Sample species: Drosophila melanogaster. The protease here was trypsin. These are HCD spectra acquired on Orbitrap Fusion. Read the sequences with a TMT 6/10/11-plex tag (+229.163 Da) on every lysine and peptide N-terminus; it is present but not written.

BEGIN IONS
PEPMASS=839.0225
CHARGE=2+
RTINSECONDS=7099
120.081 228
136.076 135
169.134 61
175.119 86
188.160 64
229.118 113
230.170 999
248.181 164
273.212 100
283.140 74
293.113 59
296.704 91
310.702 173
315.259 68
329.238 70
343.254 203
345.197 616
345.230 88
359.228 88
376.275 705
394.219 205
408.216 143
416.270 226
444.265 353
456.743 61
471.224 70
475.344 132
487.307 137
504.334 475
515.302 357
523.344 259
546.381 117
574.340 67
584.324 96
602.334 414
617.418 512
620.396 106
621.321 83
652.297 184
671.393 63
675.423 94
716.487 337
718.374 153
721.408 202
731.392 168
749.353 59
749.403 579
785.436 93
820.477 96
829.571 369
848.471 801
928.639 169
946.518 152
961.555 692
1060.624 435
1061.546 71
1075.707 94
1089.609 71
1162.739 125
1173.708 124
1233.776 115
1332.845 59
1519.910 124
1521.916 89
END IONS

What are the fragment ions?
- 376.275: y1
- 504.334: y2
- 617.418: y3
- 716.487: y4
- 829.571: y5
- 928.639: y6
- 1075.707: y7
- 1162.739: y8
- 1233.776: y9
- 1332.845: y10
- 345.197: b1
- 444.265: b2
- 515.302: b3
- 602.334: b4
- 749.403: b5
- 848.471: b6
- 961.555: b7
- 1060.624: b8
- 1173.708: b9
- 584.324: b4-H2O
- 731.392: b5-H2O
- 416.270: a2
- 487.307: a3
- 574.340: a4
- 721.408: a5
- 820.477: a6
- 120.081: imm. F
- 230.170: cleaved tag

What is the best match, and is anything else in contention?
DVASFVLVIQK
Assignment confidence: firm, 99%

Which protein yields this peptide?
Dumpy, isoform Q (dpy, M9PB30), residues 22638 to 22648 (other genes whose proteins hold it: 1).

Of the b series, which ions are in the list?
b1, b2, b3, b4, b5, b6, b7, b8 and b9.

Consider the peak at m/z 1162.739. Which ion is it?
The annotation at m/z 1162.739 is y8, which stands for the last 8 residues (SFVLVIQK), charge 1+.

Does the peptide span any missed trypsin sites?
No missed cleavages.